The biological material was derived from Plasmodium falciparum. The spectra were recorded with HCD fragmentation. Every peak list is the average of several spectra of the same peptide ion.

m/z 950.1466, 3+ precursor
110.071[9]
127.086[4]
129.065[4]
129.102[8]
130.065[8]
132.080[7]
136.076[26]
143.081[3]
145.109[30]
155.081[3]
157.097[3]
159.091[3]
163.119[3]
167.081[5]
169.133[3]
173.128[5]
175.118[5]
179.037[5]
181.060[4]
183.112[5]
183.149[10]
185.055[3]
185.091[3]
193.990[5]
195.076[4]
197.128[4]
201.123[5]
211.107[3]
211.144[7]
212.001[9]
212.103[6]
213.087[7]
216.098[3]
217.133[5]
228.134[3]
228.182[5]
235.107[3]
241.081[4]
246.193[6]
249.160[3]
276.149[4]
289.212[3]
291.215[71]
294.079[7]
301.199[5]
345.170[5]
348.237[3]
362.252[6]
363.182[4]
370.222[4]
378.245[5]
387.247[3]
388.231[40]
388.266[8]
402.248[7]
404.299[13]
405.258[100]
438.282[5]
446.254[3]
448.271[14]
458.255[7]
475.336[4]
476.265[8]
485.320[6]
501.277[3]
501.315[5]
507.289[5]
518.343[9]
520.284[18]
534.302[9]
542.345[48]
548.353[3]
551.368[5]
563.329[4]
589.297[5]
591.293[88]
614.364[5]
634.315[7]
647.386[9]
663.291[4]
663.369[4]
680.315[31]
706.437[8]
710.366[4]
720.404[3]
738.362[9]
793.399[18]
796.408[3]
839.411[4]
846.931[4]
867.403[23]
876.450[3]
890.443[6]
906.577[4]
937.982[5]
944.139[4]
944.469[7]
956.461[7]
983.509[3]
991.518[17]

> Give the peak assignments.
291.215  y1 +K(itraq4)
405.258  y2 +N
520.284  y3 +D
680.315  y4 +C(cam)
793.399  y5 +L
956.461  y6 +Y
991.518  y15^2
276.149  b1 +(itraq4)-M
363.182  b2 +S
476.265  b3 +I
591.293  b4 +D
738.362  b5 +F
867.403  b6 +E
634.315  b9^2 +PFR
796.408  b12^2 +PIN
846.931  b13^2 +T
890.443  b14^2 +S
387.247  y2-H2O
388.231  y2-NH3
663.291  y4-NH3
345.170  b2-H2O
458.255  b3-H2O
937.982  b15-H2O^2
448.271  a3
710.366  a5
839.411  a6
944.139  prec-H2O^3
944.469  prec-NH3^3
173.128  int(SI-CO)
183.112  int(SI-H2O)
183.149  int(PI-CO)
201.123  int(SI)
211.144  int(PI)
216.098  int(NT)
228.134  int(IN)
136.076  Imm-Y
145.109  intact tag

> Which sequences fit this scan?
(itraq4)-MSIDFEPFRPINTSLYLC(cam)DNK(itraq4)
Reliability: near certain

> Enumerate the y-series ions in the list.
y1, y2, y3, y4, y5, y6 and y15.